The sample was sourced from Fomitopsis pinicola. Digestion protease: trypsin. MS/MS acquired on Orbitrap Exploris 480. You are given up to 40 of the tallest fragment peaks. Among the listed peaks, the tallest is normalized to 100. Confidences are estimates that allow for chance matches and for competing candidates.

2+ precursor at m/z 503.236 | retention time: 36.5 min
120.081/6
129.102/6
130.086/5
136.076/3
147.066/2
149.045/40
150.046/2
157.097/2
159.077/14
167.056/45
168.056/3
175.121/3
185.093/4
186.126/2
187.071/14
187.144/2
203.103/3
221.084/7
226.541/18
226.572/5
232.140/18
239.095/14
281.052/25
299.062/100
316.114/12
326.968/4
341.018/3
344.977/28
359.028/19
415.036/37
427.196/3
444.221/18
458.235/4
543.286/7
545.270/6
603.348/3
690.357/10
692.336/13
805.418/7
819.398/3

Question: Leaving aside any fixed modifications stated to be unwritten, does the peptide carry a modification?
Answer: No reportable modification.

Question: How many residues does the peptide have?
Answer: A total of 9 residues.

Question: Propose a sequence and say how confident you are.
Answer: DAEFVPDGR (prob. 0.99)

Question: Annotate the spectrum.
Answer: 120.081: imm. F, 159.077: a2, 175.121: y1, 187.071: b2, 232.140: y2, 316.114: b3, 427.196: y4-NH3, 444.221: y4, 543.286: y5, 690.357: y6, 819.398: y7

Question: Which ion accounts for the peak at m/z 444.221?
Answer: m/z 444.221 corresponds to y4, i.e. the last 4 residues (PDGR), charge 1+.

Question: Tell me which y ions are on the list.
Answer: y1, y2, y4, y5, y6 and y7.

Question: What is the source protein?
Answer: Sugar phosphate isomerase/epimerase (DAEQUDRAFT_736506, A0A165S7Y0, Daedalea quercina), residues 248 to 256; the same sequence is also encoded elsewhere (other genes: 1).

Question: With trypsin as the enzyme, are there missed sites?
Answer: Zero.